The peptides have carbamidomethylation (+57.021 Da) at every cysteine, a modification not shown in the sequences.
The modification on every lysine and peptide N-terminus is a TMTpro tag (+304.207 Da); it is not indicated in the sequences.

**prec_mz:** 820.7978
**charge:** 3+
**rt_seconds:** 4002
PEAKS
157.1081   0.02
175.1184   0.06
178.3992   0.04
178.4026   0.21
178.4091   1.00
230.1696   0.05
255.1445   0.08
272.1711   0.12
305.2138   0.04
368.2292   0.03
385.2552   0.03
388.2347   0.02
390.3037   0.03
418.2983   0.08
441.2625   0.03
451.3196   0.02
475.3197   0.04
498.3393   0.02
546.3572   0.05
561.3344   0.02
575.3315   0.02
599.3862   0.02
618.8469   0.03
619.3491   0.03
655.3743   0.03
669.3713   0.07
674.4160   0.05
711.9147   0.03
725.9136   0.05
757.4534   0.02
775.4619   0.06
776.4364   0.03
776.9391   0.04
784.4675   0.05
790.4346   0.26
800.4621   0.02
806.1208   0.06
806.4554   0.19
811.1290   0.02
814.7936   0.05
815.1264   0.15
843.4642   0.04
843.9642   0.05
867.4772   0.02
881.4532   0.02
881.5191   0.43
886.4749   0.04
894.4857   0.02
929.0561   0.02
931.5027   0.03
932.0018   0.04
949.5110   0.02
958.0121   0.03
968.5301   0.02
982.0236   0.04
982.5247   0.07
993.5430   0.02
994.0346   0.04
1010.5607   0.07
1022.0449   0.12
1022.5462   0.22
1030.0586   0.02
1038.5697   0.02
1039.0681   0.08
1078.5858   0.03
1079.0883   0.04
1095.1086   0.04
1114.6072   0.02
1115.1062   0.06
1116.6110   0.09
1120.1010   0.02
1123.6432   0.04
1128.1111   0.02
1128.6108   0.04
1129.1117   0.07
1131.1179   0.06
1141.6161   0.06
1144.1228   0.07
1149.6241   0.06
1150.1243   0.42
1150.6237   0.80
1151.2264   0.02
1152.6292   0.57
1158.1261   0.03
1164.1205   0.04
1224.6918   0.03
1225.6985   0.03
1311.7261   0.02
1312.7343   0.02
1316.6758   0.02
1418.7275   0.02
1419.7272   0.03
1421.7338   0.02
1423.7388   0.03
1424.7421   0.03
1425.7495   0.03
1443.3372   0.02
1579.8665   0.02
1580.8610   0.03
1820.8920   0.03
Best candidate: not identified

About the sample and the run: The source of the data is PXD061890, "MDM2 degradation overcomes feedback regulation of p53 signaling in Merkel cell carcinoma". Organism of origin: Homo sapiens. Digestion: trypsin. The instrument in this experiment was Orbitrap Fusion Lumos; ions were fragmented by HCD.